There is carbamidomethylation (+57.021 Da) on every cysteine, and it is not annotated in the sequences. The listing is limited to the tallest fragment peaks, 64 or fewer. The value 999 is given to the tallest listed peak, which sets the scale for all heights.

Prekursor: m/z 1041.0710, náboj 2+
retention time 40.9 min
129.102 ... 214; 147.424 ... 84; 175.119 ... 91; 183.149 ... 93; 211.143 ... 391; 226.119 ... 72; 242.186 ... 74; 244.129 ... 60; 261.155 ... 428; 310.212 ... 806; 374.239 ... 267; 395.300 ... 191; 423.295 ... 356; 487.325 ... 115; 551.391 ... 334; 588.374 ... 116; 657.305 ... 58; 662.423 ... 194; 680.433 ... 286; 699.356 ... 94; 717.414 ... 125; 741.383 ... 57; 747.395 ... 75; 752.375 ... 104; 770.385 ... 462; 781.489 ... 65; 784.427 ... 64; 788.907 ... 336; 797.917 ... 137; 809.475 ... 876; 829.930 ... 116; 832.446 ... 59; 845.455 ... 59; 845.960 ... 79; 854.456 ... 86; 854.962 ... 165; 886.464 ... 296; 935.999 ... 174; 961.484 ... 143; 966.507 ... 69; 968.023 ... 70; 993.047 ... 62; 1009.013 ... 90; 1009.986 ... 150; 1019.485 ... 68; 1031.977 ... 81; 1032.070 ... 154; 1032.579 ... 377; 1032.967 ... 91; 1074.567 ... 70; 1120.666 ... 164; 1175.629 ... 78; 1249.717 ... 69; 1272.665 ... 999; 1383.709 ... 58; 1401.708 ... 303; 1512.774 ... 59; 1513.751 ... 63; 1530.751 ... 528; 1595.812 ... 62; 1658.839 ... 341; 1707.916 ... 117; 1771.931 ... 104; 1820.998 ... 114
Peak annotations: 261.16 y2 +NK | 374.24 y3 +I | 487.33 y4 +L | 588.37 y5 +T | 717.41 y6 +E | 832.45 y7 +D | 961.48 y8 +E | 1074.57 y9 +I | 1175.63 y10 +T | 1272.67 y11 +P | 1401.71 y12 +E | 1530.75 y13 +E | 1658.84 y14 +K | 829.93 y14++ | 1771.93 y15 +L | 886.46 y15++ | 936.00 y16++ +V | 211.14 b2 +PL | 310.21 b3 +V | 423.30 b4 +L | 551.39 b5 +K | 680.43 b6 +E | 809.48 b7 +E | 1120.67 b10 +PTI | 1249.72 b11 +E | 747.40 b13++ +DE | 797.92 b14++ +T | 1707.92 b15 +L | 854.46 b15++ | 1821.00 b16 +I | 968.02 b17++ +N | 129.10 y1-H2O | 244.13 y2-NH3 | 1383.71 y12-H2O | 1513.75 y13-NH3 | 662.42 b6-H2O | 788.91 b14-H2O++ | 845.46 b15-H2O++ | 183.15 a2 | 395.30 a4 | 1032.07 p-H2O++ | 1032.58 p-NH3++ | 242.19 LK internal | 845.96 b15-H2O++ isotope | 854.96 b15++ isotope
Peptide candidates:
1. PLVLKEEPTIEDETLINK | 99%
Elemental formula: C93H157N21O32
Monoisotopic mass: 2080.1304 Da
Backbone bonds with an ion: 16 of 17
Observed mass: 2080.127 Da
Residues the ladder does not order: P1-L2

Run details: Fragmentation type: HCD. Source: synthetic peptides.